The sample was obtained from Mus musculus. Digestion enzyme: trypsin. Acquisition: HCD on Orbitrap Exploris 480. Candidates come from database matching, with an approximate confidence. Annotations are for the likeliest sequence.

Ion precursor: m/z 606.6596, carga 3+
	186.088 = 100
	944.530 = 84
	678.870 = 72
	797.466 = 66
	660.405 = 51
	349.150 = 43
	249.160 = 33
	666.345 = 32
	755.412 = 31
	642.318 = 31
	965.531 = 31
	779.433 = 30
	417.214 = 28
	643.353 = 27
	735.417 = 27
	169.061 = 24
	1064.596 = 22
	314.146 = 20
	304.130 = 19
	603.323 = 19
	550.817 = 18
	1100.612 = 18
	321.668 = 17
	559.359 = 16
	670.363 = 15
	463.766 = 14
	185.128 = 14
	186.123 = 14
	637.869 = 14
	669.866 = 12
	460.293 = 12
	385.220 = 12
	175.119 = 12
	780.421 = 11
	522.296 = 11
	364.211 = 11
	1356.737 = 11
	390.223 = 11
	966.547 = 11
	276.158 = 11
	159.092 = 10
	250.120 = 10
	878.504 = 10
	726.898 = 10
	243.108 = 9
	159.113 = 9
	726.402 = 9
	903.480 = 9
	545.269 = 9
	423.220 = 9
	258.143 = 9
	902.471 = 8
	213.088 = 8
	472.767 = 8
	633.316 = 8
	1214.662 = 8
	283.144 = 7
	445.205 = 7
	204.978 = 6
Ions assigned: 175.12 [y1], 460.29 [y4], 559.36 [y5], 660.41 [y6], 797.47 [y7], 944.53 [y8], 472.77 [y8 2+], 522.30 [y9 2+], 1100.61 [y10], 550.82 [y10 2+], 1214.66 [y11], 643.35 [y12 2+], 1356.74 [y13], 678.87 [y13 2+], 735.42 [y14 2+], 186.09 [b2], 349.15 [b3], 780.42 [y7-NH3], 390.22 [y7-H2O 2+], 463.77 [y8-H2O 2+], 669.87 [y13-H2O 2+], 670.36 [y13-NH3 2+], 726.40 [y14-H2O 2+], 726.90 [y14-NH3 2+], 169.06 [b2-NH3], 445.21 [b4-NH3], 185.13 [internal-IA], 243.11 [internal-ANG], 314.15 [internal-AANG]
ID: ANYIAANGVFHTVTALR [99%]
Mods: none
Source protein: Stabilin-1 (Stab1, Q8R4Y4)
Taxon: Mus musculus
Measured neutral mass: 1816.957 Da
Likely co-fragmented peptide: FGKPDPIVSVIFKDEK (3+), giving 545.27 [b5], 666.35 [y5], 755.41 [b7], 779.43 [y6], 965.53 [y8], 1064.60 [y9]